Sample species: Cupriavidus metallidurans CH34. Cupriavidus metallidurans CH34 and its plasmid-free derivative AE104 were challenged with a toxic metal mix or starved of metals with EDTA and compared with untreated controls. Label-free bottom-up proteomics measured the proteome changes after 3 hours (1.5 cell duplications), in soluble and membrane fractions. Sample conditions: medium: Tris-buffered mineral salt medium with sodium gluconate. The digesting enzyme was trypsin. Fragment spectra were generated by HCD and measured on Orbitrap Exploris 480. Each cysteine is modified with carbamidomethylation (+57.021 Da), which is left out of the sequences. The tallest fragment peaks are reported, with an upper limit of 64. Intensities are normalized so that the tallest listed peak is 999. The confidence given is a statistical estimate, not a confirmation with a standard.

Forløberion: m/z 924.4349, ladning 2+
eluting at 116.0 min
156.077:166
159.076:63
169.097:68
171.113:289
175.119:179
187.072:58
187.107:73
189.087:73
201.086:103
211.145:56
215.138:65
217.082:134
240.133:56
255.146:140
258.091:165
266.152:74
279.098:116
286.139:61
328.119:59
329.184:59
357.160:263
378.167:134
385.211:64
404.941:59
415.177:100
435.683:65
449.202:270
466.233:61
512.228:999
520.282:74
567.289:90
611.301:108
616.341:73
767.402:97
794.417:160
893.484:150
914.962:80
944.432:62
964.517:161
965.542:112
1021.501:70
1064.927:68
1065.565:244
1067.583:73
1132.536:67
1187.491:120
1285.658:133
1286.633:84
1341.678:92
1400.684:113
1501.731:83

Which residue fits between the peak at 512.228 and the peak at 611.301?
Here the gap is 99.073, a match for valine (V) with its residue mass of 99.068.

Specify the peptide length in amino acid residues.
Its length is 17 residues.

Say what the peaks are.
y1 +H 156.077, y2 +V 255.146, y3 +C 415.177, y4 +P 512.228, y5 +V 611.301, y8 +GEF 944.432, b2 +AV 171.113, b4 +YD 449.202, int(VPC) 357.160, int(VYD) 378.167, int(DVLG) 385.211

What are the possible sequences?
AVYDVLGADGEFVPCVH
Certainty: confident, 99%
Probable co-eluting peptide: TDETDGYTAVQVTFGSR (2+, m/z 923.93): y1 175.119, b2 217.082, y5 567.289, y7 794.417, y8 893.484, y9 964.517, y10 1065.565, y12 1285.658, y13 1400.684, y14 1501.731